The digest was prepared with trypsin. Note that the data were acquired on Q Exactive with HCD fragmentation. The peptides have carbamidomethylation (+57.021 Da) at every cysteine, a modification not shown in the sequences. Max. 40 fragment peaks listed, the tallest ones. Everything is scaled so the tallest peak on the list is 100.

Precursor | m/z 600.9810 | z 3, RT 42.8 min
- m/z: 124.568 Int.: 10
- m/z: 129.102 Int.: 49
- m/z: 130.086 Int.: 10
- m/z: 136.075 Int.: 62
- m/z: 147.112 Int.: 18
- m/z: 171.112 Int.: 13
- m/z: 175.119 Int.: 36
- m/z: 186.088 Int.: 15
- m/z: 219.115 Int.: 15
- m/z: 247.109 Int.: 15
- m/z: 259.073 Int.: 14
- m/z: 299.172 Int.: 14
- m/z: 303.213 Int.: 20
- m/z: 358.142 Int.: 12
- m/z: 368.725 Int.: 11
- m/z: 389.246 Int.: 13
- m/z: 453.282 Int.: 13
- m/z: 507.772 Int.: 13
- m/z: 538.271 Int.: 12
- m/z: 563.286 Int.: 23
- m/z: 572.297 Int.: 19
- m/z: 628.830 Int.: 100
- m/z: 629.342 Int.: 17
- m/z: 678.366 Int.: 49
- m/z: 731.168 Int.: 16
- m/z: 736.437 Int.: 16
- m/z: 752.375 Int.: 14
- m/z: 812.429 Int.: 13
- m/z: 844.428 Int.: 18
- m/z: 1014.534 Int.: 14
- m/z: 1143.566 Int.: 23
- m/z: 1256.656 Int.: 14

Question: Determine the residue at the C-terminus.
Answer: Lysine (K)

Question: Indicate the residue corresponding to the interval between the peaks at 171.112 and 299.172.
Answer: It works out to 128.060, which fits glutamine (Q) (residue mass 128.059).

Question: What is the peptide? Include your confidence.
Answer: LGQM(+15.99)VLEYDHPLK(+114.04)K
Match confidence: confident
Next best: nothing close

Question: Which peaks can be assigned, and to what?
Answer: 129.102 y1-H2O | 130.086 y1-NH3 | 136.075 immonium Y | 147.112 y1 | 171.112 b2 | 186.088 internal GQ | 219.115 internal M(+15.99)V-CO | 247.109 internal M(+15.99)V | 299.172 b3 | 368.725 y5^2 | 389.246 y2 | 453.282 internal PLK(+114.04) | 507.772 y7^2 | 563.286 y8-H2O^2 | 572.297 y8^2 | 628.830 y9^2 | 678.366 y10^2 | 736.437 y5 | 812.429 y13-CH4SO^2 | 844.428 y13^2 | 1014.534 y7 | 1143.566 y8 | 1256.656 y9